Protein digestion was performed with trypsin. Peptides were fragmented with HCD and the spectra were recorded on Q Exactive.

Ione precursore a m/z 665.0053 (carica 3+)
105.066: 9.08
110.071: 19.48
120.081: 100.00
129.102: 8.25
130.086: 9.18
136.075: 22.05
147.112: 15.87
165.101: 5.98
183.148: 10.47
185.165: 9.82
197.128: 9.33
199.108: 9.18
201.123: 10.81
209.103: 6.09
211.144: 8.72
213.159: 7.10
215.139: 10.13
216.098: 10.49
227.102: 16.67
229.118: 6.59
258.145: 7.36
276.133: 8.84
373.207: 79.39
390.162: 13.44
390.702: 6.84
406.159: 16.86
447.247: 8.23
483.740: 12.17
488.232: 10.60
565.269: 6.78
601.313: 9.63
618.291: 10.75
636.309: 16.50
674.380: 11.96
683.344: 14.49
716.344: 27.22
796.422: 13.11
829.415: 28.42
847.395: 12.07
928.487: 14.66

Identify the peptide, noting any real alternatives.
EINAHAPNFAVIDIDPEK, 99%

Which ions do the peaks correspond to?
110.071 imm(H), 120.081 imm(F), 129.102 y1-H2O, 130.086 y1-NH3, 147.112 y1, 185.165 internal VI-CO, 199.108 internal PE-CO, 201.123 internal ID-CO, 209.103 internal AH, 213.159 internal VI, 215.139 a2, 227.102 internal PE, 229.118 internal ID, 258.145 y2-H2O, 373.207 y3, 488.232 y4, 565.269 b5, 601.313 y5, 618.291 b6-H2O, 636.309 b6, 716.344 y6, 829.415 y7, 847.395 b8, 928.487 y8

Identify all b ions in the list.
b5, b6 and b8.

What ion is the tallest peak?
The ion observed at m/z 120.081 is imm(F). It represents the immonium ion of phenylalanine.

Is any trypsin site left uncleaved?
None present.